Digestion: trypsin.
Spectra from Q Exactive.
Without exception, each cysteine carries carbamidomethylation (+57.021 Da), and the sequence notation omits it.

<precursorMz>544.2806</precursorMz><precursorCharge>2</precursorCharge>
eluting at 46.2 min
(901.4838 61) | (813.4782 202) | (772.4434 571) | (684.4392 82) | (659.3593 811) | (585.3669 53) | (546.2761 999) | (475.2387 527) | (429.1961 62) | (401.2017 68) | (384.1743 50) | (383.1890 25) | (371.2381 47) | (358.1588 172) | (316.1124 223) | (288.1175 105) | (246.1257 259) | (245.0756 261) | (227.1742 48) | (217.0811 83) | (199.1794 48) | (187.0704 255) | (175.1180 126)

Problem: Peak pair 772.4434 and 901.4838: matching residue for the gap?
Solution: For a gap of 129.0404, the match is glutamate (E), with residue mass 129.0426.

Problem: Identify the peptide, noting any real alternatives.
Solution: AN(deam)ELLAGGWR [95%]

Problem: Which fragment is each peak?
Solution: y1 at 175.1180 | b2 at 187.0704 | internal-LL-CO at 199.1794 | internal-N(deam)E-CO at 217.0811 | internal-LL at 227.1742 | internal-N(deam)E at 245.0756 | a3 at 288.1175 | b3 at 316.1124 | internal-N(deam)EL at 358.1588 | a4 at 401.2017 | b4 at 429.1961 | y4 at 475.2387 | y5 at 546.2761 | y6 at 659.3593 | y7 at 772.4434 | y8 at 901.4838

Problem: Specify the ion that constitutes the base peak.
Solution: The ion observed at m/z 546.2761 is y5. It represents the last 5 residues (AGGWR), charge 1+.